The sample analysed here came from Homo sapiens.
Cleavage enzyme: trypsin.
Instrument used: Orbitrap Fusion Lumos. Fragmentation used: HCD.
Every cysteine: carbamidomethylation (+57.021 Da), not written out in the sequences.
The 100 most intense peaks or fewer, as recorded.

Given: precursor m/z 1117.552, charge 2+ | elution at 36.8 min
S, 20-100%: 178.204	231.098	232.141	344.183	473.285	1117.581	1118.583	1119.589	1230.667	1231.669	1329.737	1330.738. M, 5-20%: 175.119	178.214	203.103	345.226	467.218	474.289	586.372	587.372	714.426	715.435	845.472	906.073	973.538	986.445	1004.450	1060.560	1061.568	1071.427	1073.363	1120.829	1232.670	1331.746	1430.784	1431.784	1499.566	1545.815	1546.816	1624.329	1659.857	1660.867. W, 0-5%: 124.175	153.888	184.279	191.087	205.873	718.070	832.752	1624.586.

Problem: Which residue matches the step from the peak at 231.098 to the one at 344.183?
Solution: With a residue mass of 113.084, leucine or isoleucine (L/I) matches the gap of 113.085.

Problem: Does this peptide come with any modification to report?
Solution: Yes. Present: deamidation on N7.

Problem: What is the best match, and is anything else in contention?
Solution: TELACNN(deam)TVIGSQMQLQLGR - 0.90 or TELACN(deam)NTVIGSQMQLQLGR - 0.05
The peaks do not settle the modification site.

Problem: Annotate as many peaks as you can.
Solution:
ion	m/z
y1	175.119
a2	203.103
b2	231.098
y2	232.141
b3	344.183
y3	345.226
y4	473.285
y4 iso1	474.289
y5	586.372
y6	714.426
y6 iso1	715.435
y7	845.472
y8	973.538
y9	1060.560
y9 iso1	1061.568
y11	1230.667
y11 iso1	1231.669
y11 iso2	1232.670
y12	1329.737
y12 iso1	1330.738
y12 iso2	1331.746
y13	1430.784
y13 iso1	1431.784
y14	1545.815
y14 iso1	1546.816
y15	1659.857
y15 iso1	1660.867

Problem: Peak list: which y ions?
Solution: y1, y2, y3, y4, y5, y6, y7, y8, y9, y11, y12, y13, y14 and y15.

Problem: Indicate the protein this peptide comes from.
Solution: Histone-lysine N-methyltransferase SETD5 (SETD5, Q9C0A6), residues 256 to 275.

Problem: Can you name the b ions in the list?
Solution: b2 and b3.

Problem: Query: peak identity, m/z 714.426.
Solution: The peak at m/z 714.426 is assigned to y6, which represents the last 6 residues (QLQLGR), charge 1+.